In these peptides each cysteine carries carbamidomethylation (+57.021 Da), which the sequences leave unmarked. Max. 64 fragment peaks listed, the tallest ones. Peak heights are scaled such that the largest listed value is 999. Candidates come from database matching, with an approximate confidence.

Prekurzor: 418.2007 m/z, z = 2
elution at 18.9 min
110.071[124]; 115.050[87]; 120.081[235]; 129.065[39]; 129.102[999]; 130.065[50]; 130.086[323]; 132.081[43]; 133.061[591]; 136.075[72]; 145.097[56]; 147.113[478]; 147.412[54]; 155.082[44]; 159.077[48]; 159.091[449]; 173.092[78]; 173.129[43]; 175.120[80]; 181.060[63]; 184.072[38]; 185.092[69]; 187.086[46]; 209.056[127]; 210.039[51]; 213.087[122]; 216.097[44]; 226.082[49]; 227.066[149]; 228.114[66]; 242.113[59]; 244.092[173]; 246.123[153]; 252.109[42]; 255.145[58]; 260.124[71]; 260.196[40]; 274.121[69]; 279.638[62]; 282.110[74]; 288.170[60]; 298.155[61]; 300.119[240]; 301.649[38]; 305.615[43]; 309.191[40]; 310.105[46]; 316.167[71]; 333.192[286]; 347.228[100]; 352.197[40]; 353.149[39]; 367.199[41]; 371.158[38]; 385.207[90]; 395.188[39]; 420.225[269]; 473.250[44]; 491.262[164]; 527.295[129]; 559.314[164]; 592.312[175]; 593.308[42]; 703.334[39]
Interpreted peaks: y1-H2O 129.102 | y1-NH3 130.086 | y1 147.113 | W immonium 159.091 | a2 216.097 | b2-H2O 226.082 | b2-NH3 227.066 | internal-TAS-H2O 242.113 | b2 244.092 | internal-TAS 260.124 | y2-NH3 316.167 | y2 333.192 | y3 420.225 | y4-H2O 473.250 | y4 491.262 | y5 592.312
Rank 1: DQTASWK - 99%
Theoretical neutral mass: 834.3872 Da
Error: -0.4 ppm
Observed mass: 834.387 Da

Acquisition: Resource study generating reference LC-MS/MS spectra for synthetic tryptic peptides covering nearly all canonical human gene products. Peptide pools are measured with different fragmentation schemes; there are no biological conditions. Conditions of this sample: run type: standard. Spectra were acquired by HCD fragmentation. Origin: chemical peptide synthesis.